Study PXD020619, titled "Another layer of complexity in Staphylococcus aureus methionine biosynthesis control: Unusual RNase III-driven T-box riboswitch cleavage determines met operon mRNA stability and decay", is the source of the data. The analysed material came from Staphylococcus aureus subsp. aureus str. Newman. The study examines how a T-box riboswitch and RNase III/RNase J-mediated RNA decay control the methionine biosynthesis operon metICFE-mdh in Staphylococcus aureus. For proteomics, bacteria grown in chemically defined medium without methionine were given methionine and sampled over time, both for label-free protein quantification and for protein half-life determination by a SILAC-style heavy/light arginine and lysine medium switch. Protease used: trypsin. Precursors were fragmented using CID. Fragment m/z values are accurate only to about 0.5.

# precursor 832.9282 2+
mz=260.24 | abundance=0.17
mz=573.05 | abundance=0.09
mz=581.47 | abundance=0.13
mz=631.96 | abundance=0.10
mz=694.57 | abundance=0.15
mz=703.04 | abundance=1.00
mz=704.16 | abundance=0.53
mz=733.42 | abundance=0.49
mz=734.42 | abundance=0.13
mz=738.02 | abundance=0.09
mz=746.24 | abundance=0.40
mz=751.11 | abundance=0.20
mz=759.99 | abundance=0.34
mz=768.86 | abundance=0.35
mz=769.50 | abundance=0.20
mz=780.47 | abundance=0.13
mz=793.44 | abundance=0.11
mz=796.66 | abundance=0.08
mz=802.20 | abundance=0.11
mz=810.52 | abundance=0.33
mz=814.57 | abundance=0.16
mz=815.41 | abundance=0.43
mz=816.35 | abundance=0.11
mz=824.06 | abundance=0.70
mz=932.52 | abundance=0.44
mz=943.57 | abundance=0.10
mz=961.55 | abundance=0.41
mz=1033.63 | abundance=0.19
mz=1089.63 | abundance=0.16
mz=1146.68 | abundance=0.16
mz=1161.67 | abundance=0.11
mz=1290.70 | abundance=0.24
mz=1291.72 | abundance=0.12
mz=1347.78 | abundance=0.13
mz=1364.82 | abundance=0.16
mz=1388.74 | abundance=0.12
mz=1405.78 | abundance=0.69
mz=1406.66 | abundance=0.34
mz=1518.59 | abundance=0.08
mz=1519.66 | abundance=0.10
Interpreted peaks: 824.06 = precursor-18^2+, 1405.78 = b11, 733.42 = y6, 932.52 = b7, 815.41 = b6-18, 961.55 = y8, 768.86 = y12^2+, 759.99 = b12^2+ or y12-18^2+, 1406.66 = b11 isotope, 1290.70 = b10, 1033.63 = b8, 260.24 = y2, 814.57 = y7-18, 1089.63 = y9, 1364.82 = y11, 734.42 = y6 isotope, 581.47 = b9^2+, 1347.78 = y11-17, 1388.74 = b11-17, 1291.72 = b10 isotope, 1161.67 = b9, 816.35 = b6-18 isotope, 943.57 = y8-18
Match: KD[Carbamidomethyl]QFKEVTQEDLK
Probability correct: 0.55
Alternatives: [Carbamidomethyl]-KDQFKEVTQEDLK [0.15]
Precursor neutral mass: 1663.842 Da